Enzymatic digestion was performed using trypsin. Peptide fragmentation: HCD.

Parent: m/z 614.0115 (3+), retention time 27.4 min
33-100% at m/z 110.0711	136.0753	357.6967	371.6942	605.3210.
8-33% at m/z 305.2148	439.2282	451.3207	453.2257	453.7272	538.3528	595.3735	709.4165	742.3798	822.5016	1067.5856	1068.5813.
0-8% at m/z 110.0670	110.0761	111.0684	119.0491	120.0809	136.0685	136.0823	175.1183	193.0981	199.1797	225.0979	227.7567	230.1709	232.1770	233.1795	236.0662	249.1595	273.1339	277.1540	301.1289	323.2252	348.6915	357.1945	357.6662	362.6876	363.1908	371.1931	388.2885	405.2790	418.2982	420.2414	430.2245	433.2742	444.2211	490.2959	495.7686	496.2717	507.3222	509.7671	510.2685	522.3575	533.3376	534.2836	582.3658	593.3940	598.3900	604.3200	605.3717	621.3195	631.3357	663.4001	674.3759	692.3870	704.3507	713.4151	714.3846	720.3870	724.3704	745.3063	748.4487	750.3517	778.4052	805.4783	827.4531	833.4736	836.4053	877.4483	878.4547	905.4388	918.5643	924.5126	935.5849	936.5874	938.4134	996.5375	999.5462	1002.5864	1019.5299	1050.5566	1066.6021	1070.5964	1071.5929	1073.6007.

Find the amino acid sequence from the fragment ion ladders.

Neutral mass 1839.013 Da (precursor m/z 614.0115, 3+).

y series (read from the C-terminus; start 19.018, water plus a proton):
y1 451.3207: +432.3029 = K(+304.21)
y2 538.3528: +87.0321 = S
y3 595.3735: +57.0207 = G
y4 709.4165: +114.0430 = N
y5 822.5016: +113.0851 = L/I
y6 935.5849: +113.0833 = L/I
Remainder from the last y ion to MH+: 904.44 = residues left unassigned

b ladder from the N-terminus, baseline proton = 1.007:
b1 433.2742: +432.2669 = Q with the terminal +304.21
b2 490.2959: +57.0217 = G
b3 605.3210: +115.0251 = D
b4 742.3798: +137.0588 = H
b5 905.4388: +163.0590 = Y

The peptide in the match is (+304.21)-QGDHYILNGSK(+304.21), at 1839.014 Da by calculation. The masses do not tell L from I, so that choice is not read from the ladders.

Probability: 99%
What each peak is: 451.3207 y1 | 538.3528 y2 | 595.3735 y3 | 709.4165 y4 | 822.5016 y5 | 935.5849 y6 | 433.2742 b1 | 490.2959 b2 | 605.3210 b3 | 742.3798 b4 | 371.6942 b4^2+ | 905.4388 b5 | 453.2257 b5^2+ | 509.7671 b6^2+ | 692.3870 y4-NH3 | 805.4783 y5-NH3 | 918.5643 y6-NH3 | 724.3704 b4-H2O | 362.6876 b4-H2O^2+ | 444.2211 b5-H2O^2+ | 405.2790 a1 | 714.3846 a4 | 877.4483 a5 | 249.1595 internal YI-CO | 273.1339 internal HY-CO | 277.1540 internal YI | 301.1289 internal HY | 110.0711 imm. H | 136.0753 imm. Y | 305.2148 whole tag | 878.4547 a5 isotope | 936.5874 y6 isotope